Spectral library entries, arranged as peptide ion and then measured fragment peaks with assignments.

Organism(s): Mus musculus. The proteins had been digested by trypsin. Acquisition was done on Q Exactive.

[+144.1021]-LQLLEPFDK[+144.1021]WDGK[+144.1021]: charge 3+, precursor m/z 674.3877
110.071   1247; 120.081   2405 <immonium F>; 136.076   1982; 145.108   4589 <intact tag>; 159.092   1187 <immonium W>; 175.119   2213; 197.128   773; 199.180   1002 <internal LL-CO>; 214.155   1273 <internal QL-CO>; 225.122   582 <internal LE-H2O>
227.175   608 <internal LL>; 228.182   1189; 230.198   1303 <a1>; 242.150   3673 <internal QL>; 243.133   1109 <internal LE>; 258.193   2858 <b1>; 291.214   2662 <y1>; 330.189   664; 348.236   10000 <y2>; 355.234   2045 <internal QLL>
360.155   653 <internal PFD>; 374.157   852; 386.252   5606 <b2>; 388.267   1032; 443.273   1134; 461.274   6588 <y5++>; 463.263   2399 <y3>; 471.341   1798 <a3>; 499.337   5480 <b3>; 507.769   693
512.295   1358; 518.785   1032 <y6++>; 533.318   1055; 550.798   602; 561.303   1838; 574.310   1289 <internal DK[+144.1021]W>; 586.318   650; 603.305   715; 612.424   1878 <b4>; 632.355   1291 <internal PFDK[+144.1021]>
640.349   844; 640.848   7053 <y8++>; 643.384   2563; 649.342   2810 <y4>; 696.361   1371 <y9-H2O++>; 705.366   731 <y9++>; 705.870   939 <y9++ isotope>; 741.463   2520 <b5>; 761.915   883 <y10++>; 777.438   1429
818.452   691 <y11++>; 818.954   881 <y11++ isotope>; 873.971   766 <y12-NH3++>; 921.539   2173 <y5>; 933.458   2586 <internal PFDK[+144.1021]WD>; 939.025   860; 1014.535   827; 1026.631   820; 1036.571   910 <y6>; 1136.586   2137
1141.657   1594; 1183.636   831 <y7>; 1247.624   736; 1280.688   3570 <y8>
Confidence: almost certain

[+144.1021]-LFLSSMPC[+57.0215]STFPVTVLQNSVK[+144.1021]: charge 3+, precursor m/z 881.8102
120.081   5435 <immonium F>; 136.076   928; 145.108   2213 <intact tag>; 169.133   2993 <internal PV-CO>; 173.128   894 <internal LS-CO>; 175.118   750; 197.128   1542 <internal PV>; 201.123   1090 <internal LS>; 218.162   1299; 230.096   2190 <internal PC[+57.0215]-CO>
230.198   688 <a1>; 236.103   1301; 242.150   848 <internal LQ>; 246.157   3103; 254.113   643; 258.090   2908 <internal PC[+57.0215]>; 258.193   1476 <b1>; 280.165   3196 <internal PVT-H2O>; 291.214   10000 <y1>; 298.176   2690 <internal PVT>
317.230   905; 345.122   638 <internal PC[+57.0215]S>; 345.225   5420; 362.252   3257; 379.233   815; 390.169   664; 390.283   2649 <y2>; 397.244   991 <internal PVTV>; 405.262   2573 <b2>; 410.148   2067
428.160   1285; 430.314   2335; 458.310   6406; 461.319   1289; 477.315   2632 <y3>; 490.352   1278 <a3>; 518.347   5127 <b3>; 571.393   1981; 574.331   782 <y4-NH3>; 575.365   1469
587.367   2517 <b4-H2O>; 591.359   2991 <y4>; 605.380   2174 <b4>; 654.431   750; 656.389   3503; 674.401   7549 <b5-H2O>; 689.407   1832; 692.411   4270 <b5>; 701.405   718 <y5-H2O>; 702.393   1720 <y5-NH3>
719.419   1946 <y5>; 795.458   1060 <a6>; 802.492   1023; 805.440   6567 <b6-H2O>; 823.450   3777 <b6>; 832.501   2844 <y6>; 847.471   1075; 931.574   947 <y7>; 1015.599   784 <y8-NH3>; 1032.617   1996 <y8>
1045.621   817; 1127.660   1262; 1228.738   2422 <y10>; 1241.745   690
Confidence: almost certain

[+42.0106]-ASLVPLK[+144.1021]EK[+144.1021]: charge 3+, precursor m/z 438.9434
104.053   1146; 110.071   943; 120.081   1511; 129.102   1180; 136.076   398; 145.108   2020 <intact tag>; 145.114   292; 150.611   236; 173.129   1371; 173.614   375
175.119   471; 183.077   526 <b2-H2O>; 183.149   661; 185.165   260; 201.070   296; 201.087   754 <b2>; 201.124   811; 228.182   1066; 246.157   867; 246.193   355
268.166   1374; 274.152   2855; 286.176   556 <a3>; 291.215   7661 <y1>; 296.160   1523 <b3-H2O>; 301.199   1623; 314.171   887 <b3>; 346.731   1504 <y3++>; 359.241   578; 371.204   316
374.252   697; 382.201   408; 387.236   4862; 388.232   2900; 402.247   630 <y2-H2O>; 403.273   2203 <y4++>; 405.258   7455; 408.265   231; 414.284   421; 420.257   1077 <y2>
450.798   845; 451.299   1006; 451.799   10000 <y5++>; 483.341   373 <internal PLK[+144.1021]>; 501.334   797 <y6++>; 504.327   623; 506.310   2877; 534.305   6088; 548.353   723; 561.349   1052
612.385   410 <internal PLK[+144.1021]E>; 630.399   400; 637.350   315; 648.381   792; 661.438   436; 665.346   670; 692.457   865 <y3>; 734.369   677; 758.490   2223; 791.388   485
805.539   620 <y4>; 809.400   386; 857.558   242; 902.592   611 <y5>
Confidence: almost certain

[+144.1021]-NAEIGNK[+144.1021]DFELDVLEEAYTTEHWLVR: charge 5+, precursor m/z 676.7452
102.055   1476 <immonium E>; 110.071   1719 <immonium H>; 120.081   4071 <immonium F>; 136.076   5428 <immonium Y>; 145.109   1760 <intact tag>; 159.092   1959 <immonium W>; 175.119   2485 <y1>; 185.165   753; 187.108   740; 197.128   785
207.113   856 <internal AY-CO>; 215.139   1471 <internal EI-CO>; 229.118   813 <internal LD>; 231.097   856 <internal TE>; 235.107   798 <internal AY>; 241.082   814 <internal EE-H2O>; 243.134   1785 <internal EI>; 259.092   1113 <internal EE>; 259.152   1077 <b1>; 274.187   716 <y2>
279.134   1373; 291.214   5182; 330.129   728 <internal EEA>; 330.189   737 <b2>; 348.236   1227; 352.694   1011; 355.708   976 <y5++>; 387.271   1295 <y3>; 404.298   700; 459.232   3554 <b3>
473.758   1313; 477.295   4615; 508.292   980 <b7++>; 521.278   1255 <y8++>; 533.774   1317; 545.281   906; 559.295   751 <internal GNK[+144.1021]D>; 565.806   3956 <b8++>; 572.314   1196 <b4>; 573.352   2316 <y4>
590.367   819; 594.821   1353; 601.332   942; 616.343   904; 638.328   925 <y10++>; 639.340   1800 <b9++>; 644.348   808; 689.865   896; 702.852   816 <y11++>; 703.355   856 <y11++ isotope>
703.861   5233 <b10++>; 710.409   3032 <y5>; 729.428   902; 751.391   753 <b11-H2O++>; 760.406   1184 <b11++>; 808.911   757 <b12-H2O++>; 817.415   1021; 817.917   10000 <b12++>; 839.453   1544 <y6>; 867.449   949 <b13++>
940.501   2578 <y7>; 1041.548   3440 <y8>; 1063.517   915; 1204.612   1281 <y9>
Confidence: almost certain

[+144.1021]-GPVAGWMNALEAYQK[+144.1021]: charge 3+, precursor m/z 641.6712
102.055   969 <immonium E>; 104.053   1475 <immonium M>; 110.071   2534; 120.081   10000; 130.065   1164; 133.043   2030; 136.076   5444 <immonium Y>; 145.108   3354 <intact tag>; 159.092   4097 <immonium W>; 166.086   1139
171.113   934; 175.119   5464; 199.180   1096; 211.144   947; 215.139   1019; 223.108   900; 227.175   1357; 246.091   898; 258.194   1083; 259.144   1003
272.135   1495; 287.138   1681; 291.214   7104 <y1>; 356.699   934; 370.257   1040 <a3>; 374.157   1167; 384.192   2119; 386.251   1019; 398.252   1952 <b3>; 401.263   1003 <y2-H2O>
402.246   3848 <y2-NH3>; 404.299   1216; 414.223   985; 419.274   1860 <y2>; 428.708   2034; 443.274   1300; 453.213   9390; 469.290   2421 <b4>; 471.224   2184; 478.279   1038
499.337   981; 510.234   2350; 514.759   1870; 515.263   2098; 515.332   1289; 526.310   3965 <b5>; 529.309   1650; 534.248   984; 543.267   1566; 578.288   1053
582.338   3306 <y3>; 653.376   2781 <y4>; 684.398   2188 <a6>; 712.391   3525 <b6>; 715.401   1547; 719.354   1427 <y11-NH3++>; 782.415   2644 <y5>; 786.446   2949; 843.432   2031 <b7>; 856.411   970
866.419   1186; 895.505   1126 <y6>; 957.473   2297 <b8>; 1028.506   1750 <b9>
Confidence: almost certain

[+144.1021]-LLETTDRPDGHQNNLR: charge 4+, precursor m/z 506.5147
101.071   855 <immonium Q>; 110.071   10000 <immonium H>; 136.076   1051; 145.108   3974 <intact tag>; 158.092   788 <y1-NH3>; 163.118   1175; 167.093   652 <internal GH-CO>; 175.119   4805 <y1>; 195.087   888 <internal GH>; 199.180   902
225.098   1077; 230.198   832 <a1>; 243.109   1342 <internal QN>; 246.156   645; 258.193   1806 <b1>; 288.203   802 <y2>; 291.215   4173; 313.671   782; 340.125   628; 348.236   663
371.277   609 <b2>; 378.201   765; 378.248   594; 395.227   598; 402.245   1821 <y3>; 404.298   635; 405.193   1000; 435.254   713; 451.241   1302; 457.255   674
466.250   726; 473.751   1298; 473.795   1025; 474.250   1314; 478.243   579; 478.263   830; 488.228   1385; 488.295   1260; 489.279   2734; 492.258   759
499.263   734 <y4-NH3>; 500.320   1537 <b3>; 502.510   655; 516.288   3866 <y4>; 527.255   687; 591.326   1069; 593.315   3873 <b9++>; 621.826   3486 <b10++>; 627.322   2662 <y5-NH3>; 644.347   4002 <y5>
655.322   2073; 676.357   1178; 690.355   989 <b11++>; 762.368   800 <y13++>; 768.409   818; 802.387   866; 815.352   780; 818.377   766 <y14-NH3++>; 826.892   612 <y14++>; 838.427   813 <y7>
866.391   696; 867.494   1054; 928.437   1053; 1041.522   917
Confidence: almost certain